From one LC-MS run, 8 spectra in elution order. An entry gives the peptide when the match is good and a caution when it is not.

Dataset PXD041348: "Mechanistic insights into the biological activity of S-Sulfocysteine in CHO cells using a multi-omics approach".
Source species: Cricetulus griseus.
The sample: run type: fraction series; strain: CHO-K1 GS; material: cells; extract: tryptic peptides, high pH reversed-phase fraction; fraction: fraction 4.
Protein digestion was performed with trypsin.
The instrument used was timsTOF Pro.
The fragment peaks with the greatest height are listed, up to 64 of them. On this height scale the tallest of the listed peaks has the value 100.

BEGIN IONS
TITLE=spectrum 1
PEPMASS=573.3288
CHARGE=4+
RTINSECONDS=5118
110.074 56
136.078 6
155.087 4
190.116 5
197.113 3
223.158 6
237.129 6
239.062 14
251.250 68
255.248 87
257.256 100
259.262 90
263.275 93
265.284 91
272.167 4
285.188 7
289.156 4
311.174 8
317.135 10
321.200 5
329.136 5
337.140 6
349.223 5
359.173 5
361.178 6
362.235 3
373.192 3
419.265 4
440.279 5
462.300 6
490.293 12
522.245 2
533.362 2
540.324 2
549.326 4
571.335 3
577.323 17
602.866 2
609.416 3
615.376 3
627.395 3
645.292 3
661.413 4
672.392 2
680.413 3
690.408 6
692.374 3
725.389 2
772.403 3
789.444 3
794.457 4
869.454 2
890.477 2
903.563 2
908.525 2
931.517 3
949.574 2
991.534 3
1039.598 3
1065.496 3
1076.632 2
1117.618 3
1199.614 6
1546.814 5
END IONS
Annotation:
362.235,b(1)
462.300,a(3)
490.293,b(3)
549.326,a(4)
577.323,b(4)
672.392,b(5)-H2O
690.408,b(5)
949.574,y(5)
Proposed peptides: {"[TMTpro]-GGASIIQC[Carbamidomethyl]HILNDK[TMTpro]R": 0.90}
Theoretical neutral mass: 2289.2873 Da
Precursor mass error: -0.5 ppm
Intensity explained: 6%

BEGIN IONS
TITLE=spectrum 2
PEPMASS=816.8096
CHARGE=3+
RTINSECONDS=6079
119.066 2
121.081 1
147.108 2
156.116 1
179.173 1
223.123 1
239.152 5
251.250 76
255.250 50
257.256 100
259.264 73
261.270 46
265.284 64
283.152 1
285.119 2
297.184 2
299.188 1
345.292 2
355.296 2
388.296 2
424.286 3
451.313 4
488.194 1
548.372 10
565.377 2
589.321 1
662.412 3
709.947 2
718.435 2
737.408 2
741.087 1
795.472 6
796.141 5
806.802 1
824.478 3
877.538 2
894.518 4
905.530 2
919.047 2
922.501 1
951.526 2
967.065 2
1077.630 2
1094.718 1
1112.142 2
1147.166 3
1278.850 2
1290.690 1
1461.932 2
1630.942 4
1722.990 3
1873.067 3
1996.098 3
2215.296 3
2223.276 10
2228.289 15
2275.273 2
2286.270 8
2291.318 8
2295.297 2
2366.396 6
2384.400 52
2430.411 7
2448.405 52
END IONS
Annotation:
424.286,a(1)
451.313,y(1)
548.372,y(2)
565.377,b(2)
662.412,y(3)
737.408,b(4)
795.472,precursor-CH4SO 3+
1094.718,y(4)
1278.850,y(6)
1722.990,b(12)-CH4SO
2448.405,precursor
Proposed peptides: {"[TMTpro]-FLGDSAAGM[Oxidation]AIK[TMTpro]NPK[TMTpro]": 0.90}
Theoretical neutral mass: 2447.4028 Da
Precursor mass error: +1.7 ppm
Intensity explained: 13%

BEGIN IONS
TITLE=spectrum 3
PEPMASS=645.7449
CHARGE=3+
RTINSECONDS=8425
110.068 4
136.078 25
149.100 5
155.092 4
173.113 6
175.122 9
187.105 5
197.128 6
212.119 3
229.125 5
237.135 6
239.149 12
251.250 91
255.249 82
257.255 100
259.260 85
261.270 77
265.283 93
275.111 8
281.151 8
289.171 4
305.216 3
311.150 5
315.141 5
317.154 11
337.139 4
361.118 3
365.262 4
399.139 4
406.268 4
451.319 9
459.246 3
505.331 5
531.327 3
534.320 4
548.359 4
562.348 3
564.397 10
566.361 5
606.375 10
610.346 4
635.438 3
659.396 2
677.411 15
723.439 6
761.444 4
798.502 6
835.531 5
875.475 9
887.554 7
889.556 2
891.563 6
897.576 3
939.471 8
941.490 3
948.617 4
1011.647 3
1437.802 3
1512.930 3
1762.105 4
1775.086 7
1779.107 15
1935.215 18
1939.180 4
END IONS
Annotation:
175.122,y(1)
305.216,whole tag
406.268,b(1)
534.320,b(2)
761.444,b(4)
835.531,y(4)
948.617,y(5)
1512.930,y(10)-NH3
1935.215,precursor
Proposed peptides: {"[TMTpro]-TQLNLLLDK[TMTpro]LR": 0.90}
Theoretical neutral mass: 1934.2174 Da
Precursor mass error: -2.3 ppm
Intensity explained: 6%
Probably mixed in: [TMTpro]-TVTAM[Oxidation]DVVYALK[TMTpro], charge 3, m/z 645.71; its peaks: y(1) 451.319, b(2) 505.331, b(3) 606.375, y(3) 635.438, b(4) 677.411, y(4) 798.502, y(5) 897.576, b(6) 939.471

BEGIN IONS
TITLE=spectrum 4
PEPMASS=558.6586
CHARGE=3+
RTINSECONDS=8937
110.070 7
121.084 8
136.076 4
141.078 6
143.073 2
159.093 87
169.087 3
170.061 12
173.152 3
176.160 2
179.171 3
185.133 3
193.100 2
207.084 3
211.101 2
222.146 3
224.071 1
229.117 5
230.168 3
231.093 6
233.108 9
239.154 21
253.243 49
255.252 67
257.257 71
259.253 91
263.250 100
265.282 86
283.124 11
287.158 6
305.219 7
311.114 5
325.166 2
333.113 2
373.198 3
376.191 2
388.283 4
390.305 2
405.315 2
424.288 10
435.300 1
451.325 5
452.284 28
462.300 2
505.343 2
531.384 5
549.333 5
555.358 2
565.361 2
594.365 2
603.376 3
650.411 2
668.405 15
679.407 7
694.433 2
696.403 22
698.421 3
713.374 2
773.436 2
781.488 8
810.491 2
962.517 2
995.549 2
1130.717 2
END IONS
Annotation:
159.093,immonium W
424.288,a(1)
451.325,y(1)
452.284,b(1)
549.333,b(2)
565.361,y(2)
668.405,a(3)
679.407,y(3)
696.403,b(3)
995.549,b(5)
Proposed peptides: {"[TMTpro]-FPFLWNNK[TMTpro]": 0.95}
Theoretical neutral mass: 1672.9586 Da
Precursor mass error: -2.8 ppm
Intensity explained: 22%

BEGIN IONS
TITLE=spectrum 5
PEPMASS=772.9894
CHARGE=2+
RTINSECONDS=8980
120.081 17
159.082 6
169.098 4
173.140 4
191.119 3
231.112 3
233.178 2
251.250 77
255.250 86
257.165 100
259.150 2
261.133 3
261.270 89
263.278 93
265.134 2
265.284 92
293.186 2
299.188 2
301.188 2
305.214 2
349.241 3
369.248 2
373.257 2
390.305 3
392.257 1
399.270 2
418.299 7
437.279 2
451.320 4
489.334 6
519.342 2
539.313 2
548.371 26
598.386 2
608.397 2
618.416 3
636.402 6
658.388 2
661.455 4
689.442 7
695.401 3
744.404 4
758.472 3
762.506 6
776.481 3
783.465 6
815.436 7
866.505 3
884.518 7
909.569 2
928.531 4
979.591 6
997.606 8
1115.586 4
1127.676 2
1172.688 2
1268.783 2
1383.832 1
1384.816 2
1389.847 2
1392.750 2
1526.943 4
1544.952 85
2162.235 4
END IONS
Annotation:
120.081,immonium F
305.214,whole tag
390.305,a(1)
418.299,b(1)
451.320,y(1)
489.334,b(2)
548.371,y(2)
636.402,b(3)
661.455,y(3)
762.506,y(4)
783.465,b(4)
866.505,b(5)-H2O
884.518,b(5)
909.569,y(5)
979.591,b(6)-H2O
997.606,b(6)
1127.676,y(7)
Proposed peptides: {"[TMTpro]-IAFFTLPK[TMTpro]": 0.90}
Theoretical neutral mass: 1543.9623 Da
Precursor mass error: +1.2 ppm
Intensity explained: 14%

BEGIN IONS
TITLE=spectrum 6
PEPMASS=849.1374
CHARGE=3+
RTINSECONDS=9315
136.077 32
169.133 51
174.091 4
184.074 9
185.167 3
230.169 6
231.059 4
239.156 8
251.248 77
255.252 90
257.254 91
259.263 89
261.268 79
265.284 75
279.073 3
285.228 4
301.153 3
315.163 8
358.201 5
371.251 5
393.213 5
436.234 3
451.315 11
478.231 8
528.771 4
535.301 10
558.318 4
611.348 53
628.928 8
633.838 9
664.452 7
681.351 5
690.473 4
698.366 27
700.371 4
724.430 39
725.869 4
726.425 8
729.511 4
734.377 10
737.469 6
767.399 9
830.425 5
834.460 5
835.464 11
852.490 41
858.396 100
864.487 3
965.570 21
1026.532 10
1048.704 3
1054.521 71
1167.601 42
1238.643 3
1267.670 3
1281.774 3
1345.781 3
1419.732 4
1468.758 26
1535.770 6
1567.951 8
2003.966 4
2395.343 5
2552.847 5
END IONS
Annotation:
136.077,immonium Y
315.163,internal NSL
451.315,y(1)
535.301,b(2)
611.348,y(2)
698.366,b(3)
724.430,y(3)
835.464,y(4)-NH3
852.490,y(4)
858.396,b(4)
965.570,y(5)
1054.521,b(6)
1167.601,b(7)
Proposed peptides: {"[TMTpro]-ETYC[Carbamidomethyl]PVIVNSLIQLC[Carbamidomethyl]K[TMTpro]": 0.99}
Theoretical neutral mass: 2544.3941 Da
Precursor mass error: -1.5 ppm
Intensity explained: 37%

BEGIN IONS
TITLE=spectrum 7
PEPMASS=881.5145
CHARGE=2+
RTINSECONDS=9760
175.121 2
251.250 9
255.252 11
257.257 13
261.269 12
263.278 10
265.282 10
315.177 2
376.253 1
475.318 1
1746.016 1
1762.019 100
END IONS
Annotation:
175.121,y(1)
376.253,b(1)
475.318,b(2)
1762.019,precursor
Proposed peptides: {"[TMTpro]-AVLAELNASLLGMR": 0.60}

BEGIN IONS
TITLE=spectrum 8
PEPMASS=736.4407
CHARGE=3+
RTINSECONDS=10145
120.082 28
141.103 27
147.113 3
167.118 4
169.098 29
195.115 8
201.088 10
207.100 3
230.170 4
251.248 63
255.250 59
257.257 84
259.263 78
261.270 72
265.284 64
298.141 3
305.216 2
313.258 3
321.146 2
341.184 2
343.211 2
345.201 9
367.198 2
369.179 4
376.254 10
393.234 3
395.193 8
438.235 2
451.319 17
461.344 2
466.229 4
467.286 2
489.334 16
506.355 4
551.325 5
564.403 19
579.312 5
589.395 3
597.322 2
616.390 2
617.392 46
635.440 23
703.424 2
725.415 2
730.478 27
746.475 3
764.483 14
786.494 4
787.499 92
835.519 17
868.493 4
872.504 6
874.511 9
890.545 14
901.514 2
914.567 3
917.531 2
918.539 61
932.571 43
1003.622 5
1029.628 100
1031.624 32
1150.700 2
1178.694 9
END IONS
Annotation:
120.082,immonium F
141.103,internal PA-CO
169.098,internal PA
201.088,internal AE
298.141,internal PAE
305.216,whole tag
369.179,internal PAEA
376.254,b(1)
395.193,internal PPAE
451.319,y(1)
461.344,a(2)
466.229,internal PPAEA
489.334,b(2)
564.403,y(2)
579.312,internal PPAEAL
589.395,a(3)
617.392,b(3)
635.440,y(3)
730.478,b(4)
746.475,y(4)-H2O
764.483,y(4)
787.499,b(5)
835.519,y(5)
890.545,a(6)
901.514,b(6)-NH3
914.567,y(6)-H2O
918.539,b(6)
932.571,y(6)
1003.622,a(7)
1029.628,y(7)
1031.624,b(7)
1150.700,a(8)
1178.694,b(8)
Proposed peptides: {"[TMTpro]-ALQLGMLFPPAEALK[TMTpro]": 0.99}
Theoretical neutral mass: 2206.3045 Da
Precursor mass error: -1.9 ppm
Intensity explained: 57%